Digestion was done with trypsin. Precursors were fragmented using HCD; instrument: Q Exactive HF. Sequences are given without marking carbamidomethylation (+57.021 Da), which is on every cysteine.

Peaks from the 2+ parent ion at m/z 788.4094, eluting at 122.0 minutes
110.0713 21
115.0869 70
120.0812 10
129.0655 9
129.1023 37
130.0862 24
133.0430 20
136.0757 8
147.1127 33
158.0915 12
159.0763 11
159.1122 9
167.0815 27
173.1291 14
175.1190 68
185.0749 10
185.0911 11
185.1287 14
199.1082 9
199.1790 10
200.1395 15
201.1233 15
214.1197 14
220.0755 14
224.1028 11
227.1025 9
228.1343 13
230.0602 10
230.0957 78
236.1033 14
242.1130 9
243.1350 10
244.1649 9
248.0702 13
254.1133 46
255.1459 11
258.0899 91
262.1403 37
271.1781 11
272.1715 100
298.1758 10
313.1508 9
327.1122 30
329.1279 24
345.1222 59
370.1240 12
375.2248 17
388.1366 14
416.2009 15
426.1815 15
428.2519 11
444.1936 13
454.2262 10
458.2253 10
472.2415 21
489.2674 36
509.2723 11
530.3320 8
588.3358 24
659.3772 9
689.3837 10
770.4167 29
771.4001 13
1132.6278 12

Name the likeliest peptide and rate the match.
PCSVAGTTLTVNLDK
Assignment confidence: 0.99

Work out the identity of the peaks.
147.1127: y1, 262.1403: y2, 375.2248: y3, 489.2674: y4, 588.3358: y5, 689.3837: y6, 1132.6278: y11, 258.0899: b2, 345.1222: b3, 444.1936: b4, 129.1023: y1-H2O, 130.0862: y1-NH3, 472.2415: y4-NH3, 327.1122: b3-H2O, 426.1815: b4-H2O, 230.0957: a2, 228.1343: internal-VAG, 428.2519: internal-LTVN, 133.0430: Imm-C(cam)

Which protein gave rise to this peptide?
Uncharacterized protein (CHLRE_09g392867v5, A0A2K3DCH9), residues 3040 to 3054 (not unique: other genes encoding it, 1).

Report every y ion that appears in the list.
y1, y2, y3, y4, y5, y6 and y11.